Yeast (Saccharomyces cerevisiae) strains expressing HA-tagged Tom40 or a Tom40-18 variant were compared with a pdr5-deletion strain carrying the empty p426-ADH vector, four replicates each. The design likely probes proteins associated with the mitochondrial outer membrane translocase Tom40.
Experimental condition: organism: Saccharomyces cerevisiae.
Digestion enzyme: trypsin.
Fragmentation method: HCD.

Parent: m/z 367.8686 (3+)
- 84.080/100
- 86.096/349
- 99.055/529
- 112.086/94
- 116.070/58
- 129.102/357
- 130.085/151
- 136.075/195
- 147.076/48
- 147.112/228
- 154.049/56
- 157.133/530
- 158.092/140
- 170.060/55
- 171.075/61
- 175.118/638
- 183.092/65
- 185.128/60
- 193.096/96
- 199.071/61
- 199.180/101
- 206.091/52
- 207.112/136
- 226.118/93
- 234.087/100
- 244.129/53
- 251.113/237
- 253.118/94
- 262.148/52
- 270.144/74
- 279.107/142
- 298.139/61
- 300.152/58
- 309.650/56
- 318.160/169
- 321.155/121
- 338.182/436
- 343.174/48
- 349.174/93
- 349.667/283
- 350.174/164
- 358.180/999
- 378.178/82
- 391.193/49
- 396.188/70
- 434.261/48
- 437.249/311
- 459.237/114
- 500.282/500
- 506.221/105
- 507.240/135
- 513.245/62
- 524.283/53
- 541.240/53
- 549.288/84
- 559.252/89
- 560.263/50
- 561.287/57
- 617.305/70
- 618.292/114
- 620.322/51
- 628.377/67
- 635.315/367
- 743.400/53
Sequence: AISSDKPIDR
Estimated probability: 99%
Alternatives: none
Modified residues: none
Molecular formula: C46H80N14O17
Cleavages seen: 5 of 9
Observed mass: 1100.584 Da
Specificity: one end was not made by the enzyme
Residues the ladder does not order: A1-I2, P7-D9
Labelled peaks: 175.118: y1, 500.282: y4, 628.377: y5, 743.400: y6, 459.237: y8^2, 185.128: b2, 158.092: y1-NH3, 157.133: a2, 84.080: Imm-K-NH3, 86.096: Imm-L/I, 112.086: Imm-R-NH3